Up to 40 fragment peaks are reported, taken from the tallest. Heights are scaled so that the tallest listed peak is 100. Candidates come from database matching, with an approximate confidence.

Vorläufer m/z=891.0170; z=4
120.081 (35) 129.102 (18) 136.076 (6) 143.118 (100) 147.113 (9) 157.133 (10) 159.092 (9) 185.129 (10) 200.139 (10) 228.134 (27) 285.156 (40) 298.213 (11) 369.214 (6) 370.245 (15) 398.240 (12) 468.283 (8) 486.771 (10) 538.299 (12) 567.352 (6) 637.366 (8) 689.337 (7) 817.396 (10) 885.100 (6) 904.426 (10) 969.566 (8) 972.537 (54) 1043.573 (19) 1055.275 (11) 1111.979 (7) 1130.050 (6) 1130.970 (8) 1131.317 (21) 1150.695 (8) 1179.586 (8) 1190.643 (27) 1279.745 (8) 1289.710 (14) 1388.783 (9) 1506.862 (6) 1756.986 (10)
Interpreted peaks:
147.113 y1
972.537 y9
486.771 y9²⁺
1043.573 y10
1190.643 y11
1289.710 y12
1388.783 y13
1756.986 y17
969.566 y28³⁺
1055.275 y31³⁺
1111.979 y33³⁺
228.134 b2
285.156 b3
398.240 b4
129.102 y1-H2O
538.299 b6-H2O
637.366 b7-H2O
143.118 a1
200.139 a2
370.245 a4
369.214 internal PGTI
468.283 internal PGTIV
567.352 internal PGTIVV
120.081 Imm-F
Interpretation: [Carbamidomethyl]-IGGIGTVPVGRVETGILKPGTIVVFAPANITTEVK (0.40) or anything else (0.60)
Neutral mass: 3560.039 Da

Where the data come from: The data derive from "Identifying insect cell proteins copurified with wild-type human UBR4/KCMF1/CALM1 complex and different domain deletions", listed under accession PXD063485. Source species: Trichoplusia ni. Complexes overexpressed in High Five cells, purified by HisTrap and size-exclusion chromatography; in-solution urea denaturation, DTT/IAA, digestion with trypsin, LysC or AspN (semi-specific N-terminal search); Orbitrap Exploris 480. The sample: strain: High Five cells; material: purified recombinant human UBR4/KCMF1/CALM1 complex with copurified insect proteins; extract: HisTrap affinity and size-exclusion purification. Proteolysis: trypsin. Which instrument and fragmentation? Orbitrap Exploris 480 and HCD.